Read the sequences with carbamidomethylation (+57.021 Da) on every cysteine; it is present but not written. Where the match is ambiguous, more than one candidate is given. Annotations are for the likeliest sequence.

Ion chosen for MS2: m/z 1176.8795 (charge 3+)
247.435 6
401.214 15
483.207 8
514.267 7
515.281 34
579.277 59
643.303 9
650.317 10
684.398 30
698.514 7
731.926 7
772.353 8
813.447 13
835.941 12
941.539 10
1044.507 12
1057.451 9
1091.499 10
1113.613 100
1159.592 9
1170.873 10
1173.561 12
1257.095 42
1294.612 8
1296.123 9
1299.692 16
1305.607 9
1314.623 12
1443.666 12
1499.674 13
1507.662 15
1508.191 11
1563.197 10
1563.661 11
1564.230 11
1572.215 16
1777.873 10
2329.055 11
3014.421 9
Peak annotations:
401.214,y3
684.398,y6
813.447,y7
941.539,y8
1299.692,y11
835.941,y14 2+
1257.095,y22 2+
3014.421,y26
1507.662,y26 2+
1508.191,b26 2+
1305.607,y23-NH3 2+
1563.197,y27-NH3 2+
1499.674,b26-NH3 2+
1170.873,parent-H2O 3+
Candidates:
1. [Carbamyl]-SQKQEEENPAEETGEEKQDTQEKEGILPER 90%
Neutral mass: 3527.617 Da
Residues the ladder does not order: S1-Q4, E5-N8, P9-E16, K17-D19, T20-E22, G25-I26, P28-R30

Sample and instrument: The sample material stems from Homo sapiens. Conditions of this sample: clinical group: rheumatoid arthritis; material: CD56+ NK cells; treatment: tocilizumab; time: 4 months; method: LC-MS/MS Q Exactive. The proteins had been digested by trypsin. The experiment used HCD for fragmentation.